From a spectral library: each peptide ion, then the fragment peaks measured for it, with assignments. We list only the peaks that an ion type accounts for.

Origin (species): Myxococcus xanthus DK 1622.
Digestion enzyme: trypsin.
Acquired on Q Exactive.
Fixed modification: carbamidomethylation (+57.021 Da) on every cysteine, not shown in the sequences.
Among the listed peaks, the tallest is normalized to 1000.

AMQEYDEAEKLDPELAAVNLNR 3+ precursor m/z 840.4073
175.090   361 <a2>
175.119   108 <y1>
199.108   145 <internal-PE-CO>
200.139   97 <internal-NL-CO>
203.085   202 <b2>
215.139   140 <internal-EL-CO>
227.103   347 <internal-PE>
228.134   64 <internal-NL>
230.114   92 <internal-QE-CO>
240.097   64 <internal-QE-H2O>
243.134   87 <internal-EL>
245.077   64 <internal-DE>
258.108   255 <internal-QE>
260.106   87 <internal-MQ>
289.162   65 <y2>
316.114   70 <internal-DEA>
331.144   243 <b3>
340.187   157 <internal-PEL>
357.214   87 <internal-KLD>
460.185   151 <b4>
516.289   332 <y4>
548.810   196 <y10 2+>
615.357   390 <y5>
686.400   595 <y6>
726.911   84 <y13 2+>
757.431   794 <y7>
870.516   388 <y8>
891.476   65 <y16 2+>
948.987   140 <y17 2+>
999.563   120 <y9>
1030.523   145 <y18 2+>
1086.533   67 <y19-NH3 2+>
1095.039   132 <y19 2+>
1096.610   1000 <y10>
1150.561   109 <y20-NH3 2+>
1211.635   301 <y11>
1324.721   155 <y12>
1423.606   278 <b12>
ID confidence: 99%